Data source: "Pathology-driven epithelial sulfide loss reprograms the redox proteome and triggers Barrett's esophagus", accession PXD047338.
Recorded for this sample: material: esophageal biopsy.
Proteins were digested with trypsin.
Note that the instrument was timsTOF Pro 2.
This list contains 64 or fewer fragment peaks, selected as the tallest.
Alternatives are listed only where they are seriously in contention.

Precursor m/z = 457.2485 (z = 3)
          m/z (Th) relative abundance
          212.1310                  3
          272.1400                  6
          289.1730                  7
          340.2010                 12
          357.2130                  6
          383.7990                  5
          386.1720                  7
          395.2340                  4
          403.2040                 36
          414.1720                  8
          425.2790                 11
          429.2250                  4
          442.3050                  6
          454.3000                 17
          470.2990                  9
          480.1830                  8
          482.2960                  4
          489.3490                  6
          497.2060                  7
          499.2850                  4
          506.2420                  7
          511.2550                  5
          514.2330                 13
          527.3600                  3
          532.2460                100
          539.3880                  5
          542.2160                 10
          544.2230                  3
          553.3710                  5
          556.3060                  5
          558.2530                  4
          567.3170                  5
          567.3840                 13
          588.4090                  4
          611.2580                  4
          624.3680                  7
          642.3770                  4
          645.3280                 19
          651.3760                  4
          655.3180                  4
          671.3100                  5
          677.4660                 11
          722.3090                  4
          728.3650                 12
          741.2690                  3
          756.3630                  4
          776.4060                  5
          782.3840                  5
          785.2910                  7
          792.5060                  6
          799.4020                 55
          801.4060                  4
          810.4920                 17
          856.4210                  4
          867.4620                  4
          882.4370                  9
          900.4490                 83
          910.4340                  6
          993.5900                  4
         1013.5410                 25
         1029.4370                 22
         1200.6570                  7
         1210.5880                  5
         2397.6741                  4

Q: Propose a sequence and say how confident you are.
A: DKILTAT[Dehydrated]IENNR, probability 90%

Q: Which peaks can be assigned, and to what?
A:
357.2130: b3
386.1720: y3-17
403.2040: y3
470.2990: b4
514.2330: y4-18
532.2460: y4
624.3680: b6-18
642.3770: b6
645.3280: y5
728.3650: y6
782.3840: y7-17
799.4020: y7
882.4370: y8-18
900.4490: y8
1013.5410: y9